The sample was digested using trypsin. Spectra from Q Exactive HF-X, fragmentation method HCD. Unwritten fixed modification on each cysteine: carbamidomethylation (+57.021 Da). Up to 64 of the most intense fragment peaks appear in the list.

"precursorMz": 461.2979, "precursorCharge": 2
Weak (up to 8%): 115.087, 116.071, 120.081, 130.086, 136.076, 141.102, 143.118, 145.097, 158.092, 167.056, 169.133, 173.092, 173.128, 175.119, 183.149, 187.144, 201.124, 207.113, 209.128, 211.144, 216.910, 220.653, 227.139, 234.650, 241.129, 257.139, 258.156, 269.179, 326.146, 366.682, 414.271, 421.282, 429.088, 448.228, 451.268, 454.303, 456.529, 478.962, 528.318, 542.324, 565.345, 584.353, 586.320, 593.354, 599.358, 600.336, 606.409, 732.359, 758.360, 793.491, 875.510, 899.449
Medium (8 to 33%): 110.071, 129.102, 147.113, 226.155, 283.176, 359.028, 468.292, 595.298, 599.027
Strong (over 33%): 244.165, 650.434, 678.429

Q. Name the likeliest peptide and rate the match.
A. {"TRPLPIPK": "almost certain, 98%"}

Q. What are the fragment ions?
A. 129.102 -> y1-H2O; 130.086 -> y1-NH3; 147.113 -> y1; 183.149 -> PL-CO internal; 211.144 -> PL internal; 226.155 -> y2-H2O; 227.139 -> y2-NH3; 234.650 -> b4²⁺; 241.129 -> b2-NH3; 244.165 -> y2; 258.156 -> b2; 283.176 -> b5²⁺; 421.282 -> PLPI internal; 451.268 -> b4-NH3; 454.303 -> y4; 468.292 -> b4; 565.345 -> b5; 650.434 -> a6; 678.429 -> b6
Likely also present: STHFWSR/2 at m/z 460.72, with 175.119 -> y1; 326.146 -> b3; 448.228 -> y3; 595.298 -> y4; 732.359 -> y5